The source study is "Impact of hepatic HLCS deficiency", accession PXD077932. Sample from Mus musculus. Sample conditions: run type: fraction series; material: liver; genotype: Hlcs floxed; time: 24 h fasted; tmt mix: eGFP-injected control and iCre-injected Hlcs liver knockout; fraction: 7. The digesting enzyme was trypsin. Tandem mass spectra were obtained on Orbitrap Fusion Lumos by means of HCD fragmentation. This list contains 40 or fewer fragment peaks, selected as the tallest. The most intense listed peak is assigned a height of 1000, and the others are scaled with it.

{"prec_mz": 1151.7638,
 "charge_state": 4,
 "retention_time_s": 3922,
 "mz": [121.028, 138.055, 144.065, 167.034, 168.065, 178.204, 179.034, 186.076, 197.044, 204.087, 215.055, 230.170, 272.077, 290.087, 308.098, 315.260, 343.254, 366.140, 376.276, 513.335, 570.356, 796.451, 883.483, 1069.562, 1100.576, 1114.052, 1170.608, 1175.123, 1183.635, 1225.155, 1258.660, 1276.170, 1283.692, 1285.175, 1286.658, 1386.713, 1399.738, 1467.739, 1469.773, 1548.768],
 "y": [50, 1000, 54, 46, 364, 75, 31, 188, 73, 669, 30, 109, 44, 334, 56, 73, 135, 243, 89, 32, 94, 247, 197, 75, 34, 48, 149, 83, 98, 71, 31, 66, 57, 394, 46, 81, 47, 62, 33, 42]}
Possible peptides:
  (+229.16)-IPN(+2236.76)NTQWITWSPEGHK(+229.16) with an M+1 precursor	90%
Mods: a TMT 6/10/11-plex tag on the N-terminus, an N-glycan of composition HexNAc4Hex5NeuGc2 on N3 and a TMT 6/10/11-plex tag on K16
Chemical formula: C187[13C]8H302N32[15N]2O92
Calculated mass: 4602.0207 Da
Share of listed intensity explained: 86%
Backbone bonds with an ion: 10 of 15
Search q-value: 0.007
Species: Mus musculus
Order taken from the database: P2-Q6, P12-E13
Explained peaks: [(376.276, "y1 +K(+229.16)"), (513.335, "y2 +H"), (570.356, "y3 +G"), (796.451, "y5 +PE"), (883.483, "y6 +S"), (1069.562, "y7 +W"), (1170.608, "y8 +T"), (1283.692, "y9 +I"), (1469.773, "y10 +W"), (343.254, "b1 +(+229.16)-I"), (315.260, "a1"), (138.055, "oxonium HexNAc fragment"), (144.065, "oxonium HexNAc fragment"), (168.065, "oxonium HexNAc-2H2O"), (186.076, "oxonium HexNAc-H2O"), (204.087, "oxonium HexNAc"), (290.087, "oxonium NeuGc-H2O"), (308.098, "oxonium NeuGc"), (366.140, "oxonium HexHexNAc"), (1183.635, "Y0^2+"), (1285.175, "Y1^2+"), (1386.713, "Y2^2+"), (1467.739, "Y3^2+"), (1548.768, "Y4^2+"), (230.170, "intact tag")]